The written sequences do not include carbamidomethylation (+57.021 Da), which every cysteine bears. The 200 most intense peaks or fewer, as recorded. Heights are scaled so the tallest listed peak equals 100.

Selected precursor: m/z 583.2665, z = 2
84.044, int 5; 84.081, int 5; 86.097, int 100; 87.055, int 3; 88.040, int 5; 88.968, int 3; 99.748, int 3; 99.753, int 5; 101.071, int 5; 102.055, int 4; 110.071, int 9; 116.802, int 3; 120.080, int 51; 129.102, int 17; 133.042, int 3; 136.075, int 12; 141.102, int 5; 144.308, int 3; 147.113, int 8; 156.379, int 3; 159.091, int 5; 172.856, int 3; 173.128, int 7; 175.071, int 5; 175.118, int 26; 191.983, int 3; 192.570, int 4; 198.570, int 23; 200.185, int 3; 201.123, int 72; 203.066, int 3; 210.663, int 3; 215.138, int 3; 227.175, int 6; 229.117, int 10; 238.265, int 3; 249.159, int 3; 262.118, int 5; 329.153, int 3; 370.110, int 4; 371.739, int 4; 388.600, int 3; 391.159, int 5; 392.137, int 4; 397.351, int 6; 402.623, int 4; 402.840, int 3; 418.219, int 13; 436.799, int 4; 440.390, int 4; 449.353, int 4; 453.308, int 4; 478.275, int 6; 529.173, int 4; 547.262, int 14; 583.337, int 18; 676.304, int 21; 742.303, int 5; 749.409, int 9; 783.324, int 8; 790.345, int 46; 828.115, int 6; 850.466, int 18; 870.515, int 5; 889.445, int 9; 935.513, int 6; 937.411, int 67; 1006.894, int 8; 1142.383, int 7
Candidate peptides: {"DIFNEEGWR": "confident"}
PTMs: none
Molecular formula: C52H72N14O17
Monoisotopic mass: 1164.5200 Da
Backbone bonds with an ion: 6 of 8
Measured neutral mass: 1164.518 Da
Matched peaks: immonium E-H2O 84.044 | immonium L/I 86.097 | immonium N 87.055 | a1+ 88.040 | immonium E 102.055 | immonium F 120.080 | immonium W 159.091 | y1+ 175.118 | a2+ 201.123 | b2+ 229.117 | int. FN 262.118 | int. FNE 391.159 | y3+ 418.219 | y4+ 547.262 | y5+ 676.304 | y6+ 790.345 | y7+ 937.411

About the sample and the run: This one is from Schistosoma mansoni. Sample conditions: material: esophageal fragment of adult worm; time: adult, 45 days after mouse infection. Enzyme: trypsin. The instrument in this experiment was Q Exactive HF.